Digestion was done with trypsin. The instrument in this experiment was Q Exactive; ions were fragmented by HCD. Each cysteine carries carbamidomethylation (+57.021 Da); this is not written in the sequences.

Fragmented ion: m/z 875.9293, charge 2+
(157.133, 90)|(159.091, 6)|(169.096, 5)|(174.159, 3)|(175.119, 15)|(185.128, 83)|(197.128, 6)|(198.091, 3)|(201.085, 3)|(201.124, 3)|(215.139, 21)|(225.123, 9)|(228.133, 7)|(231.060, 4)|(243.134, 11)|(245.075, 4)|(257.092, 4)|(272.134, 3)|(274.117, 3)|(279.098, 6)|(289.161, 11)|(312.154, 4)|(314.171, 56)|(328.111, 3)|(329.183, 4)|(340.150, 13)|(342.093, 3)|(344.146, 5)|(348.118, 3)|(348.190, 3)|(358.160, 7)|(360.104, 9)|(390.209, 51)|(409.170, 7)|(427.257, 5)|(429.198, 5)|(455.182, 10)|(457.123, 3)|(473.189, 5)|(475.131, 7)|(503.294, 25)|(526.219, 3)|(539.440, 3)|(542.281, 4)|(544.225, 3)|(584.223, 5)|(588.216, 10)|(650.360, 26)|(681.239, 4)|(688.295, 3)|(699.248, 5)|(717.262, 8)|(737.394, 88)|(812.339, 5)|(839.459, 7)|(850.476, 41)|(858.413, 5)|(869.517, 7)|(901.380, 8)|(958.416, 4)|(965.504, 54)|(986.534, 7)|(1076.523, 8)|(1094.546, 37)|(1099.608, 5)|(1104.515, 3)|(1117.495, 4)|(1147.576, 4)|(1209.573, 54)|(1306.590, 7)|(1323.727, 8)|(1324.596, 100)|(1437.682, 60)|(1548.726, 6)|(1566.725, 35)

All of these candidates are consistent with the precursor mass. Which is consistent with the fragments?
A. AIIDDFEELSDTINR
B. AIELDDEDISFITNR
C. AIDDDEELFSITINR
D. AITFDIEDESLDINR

B = AIELDDEDISFITNR. How many b and y ions does each candidate match? 6 for A, 18 for B, 7 for C and 4 for D.

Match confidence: 0.99
Matched peaks: 1324.596 (y(11)) | 157.133 (a(2)) | 737.394 (y(6)) | 185.128 (b(2)) | 1437.682 (y(12)) | 314.171 (b(3)) | 1209.573 (y(10)) | 965.504 (y(8)) | 390.209 (y(3)) | 850.476 (y(7)) | 1094.546 (y(9)) | 1566.725 (y(13)) | 650.360 (y(5)) | 503.294 (y(4)) | 215.139 (internal-IT) | 175.119 (y(1)) | 340.150 (internal-ELD-H2O) | 243.134 (internal-IE) | 289.161 (y(2)) | 360.104 (internal-DDE) | 225.123 (internal-IE-H2O) | 901.380 (b(8)) | 475.131 (internal-DDED) | 1306.590 (y(11)-H2O) | 358.160 (internal-ELD) | 197.128 (internal-IT-H2O) | 1548.726 (y(13)-H2O) | 427.257 (b(4)) | 344.146 (internal-LDD) | 473.189 (internal-ELDD) | 231.060 (internal-DD) | 329.183 (internal-ITN) | 245.075 (internal-DE) | 542.281 (b(5)) | 348.190 (internal-ISF) | 342.093 (internal-DDE-H2O) | 201.124 (internal-IS) | 272.134 (y(2)-NH3)